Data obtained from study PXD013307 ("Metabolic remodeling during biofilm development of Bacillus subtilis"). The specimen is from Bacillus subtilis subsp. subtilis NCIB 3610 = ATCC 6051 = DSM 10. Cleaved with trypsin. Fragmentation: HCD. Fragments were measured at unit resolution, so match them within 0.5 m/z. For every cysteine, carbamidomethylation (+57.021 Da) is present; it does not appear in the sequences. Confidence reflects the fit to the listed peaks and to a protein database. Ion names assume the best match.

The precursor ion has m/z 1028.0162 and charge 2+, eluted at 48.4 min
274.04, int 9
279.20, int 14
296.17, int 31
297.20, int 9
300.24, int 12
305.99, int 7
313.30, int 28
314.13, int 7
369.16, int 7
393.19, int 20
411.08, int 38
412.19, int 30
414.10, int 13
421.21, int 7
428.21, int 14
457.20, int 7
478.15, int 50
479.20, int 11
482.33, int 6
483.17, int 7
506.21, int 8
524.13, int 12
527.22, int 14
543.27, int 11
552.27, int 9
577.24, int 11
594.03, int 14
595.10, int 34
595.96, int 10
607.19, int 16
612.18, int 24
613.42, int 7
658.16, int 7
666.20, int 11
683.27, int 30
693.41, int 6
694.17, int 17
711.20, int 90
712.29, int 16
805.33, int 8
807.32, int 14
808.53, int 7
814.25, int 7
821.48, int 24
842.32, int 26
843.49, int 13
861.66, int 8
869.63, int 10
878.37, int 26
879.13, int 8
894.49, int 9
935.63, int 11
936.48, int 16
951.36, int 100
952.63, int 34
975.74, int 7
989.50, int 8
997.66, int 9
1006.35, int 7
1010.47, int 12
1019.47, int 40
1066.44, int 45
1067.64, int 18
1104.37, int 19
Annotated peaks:
274.04,y2 +VR
421.21,y3 +F
478.15,y4 +G
607.19,y5 +E
807.32,y7 +SI
894.49,y8 +S
951.36,y9 +G
1066.44,y10 +D
821.48,y14++
878.37,y15++ +N
414.10,b4
612.18,b5 +K(+70.04)
711.20,b6 +V
842.32,b7 +M
989.50,b8 +F
1104.37,b9 +D
595.10,b5-NH3
693.41,b6-H2O
694.17,b6-NH3
683.27,a6
814.25,a7
479.20,y4 iso1
595.96,b5-NH3 iso1
712.29,b6 iso1
843.49,b7 iso1
Assignment: ALDNK(+70.04)VMFDGSSIEGFVR
P(correct): 90%
Mods: butyrylation on K5
Molecular formula: C91H143N23O29S
Precursor error: +1.7 ppm
Protein match: Glutamine synthetase (glnA, P12425)
Organism: Bacillus subtilis
Precursor neutral mass: 2054.018 Da
Order not shown by the fragments: A1-D3, S12-I13, V17-R18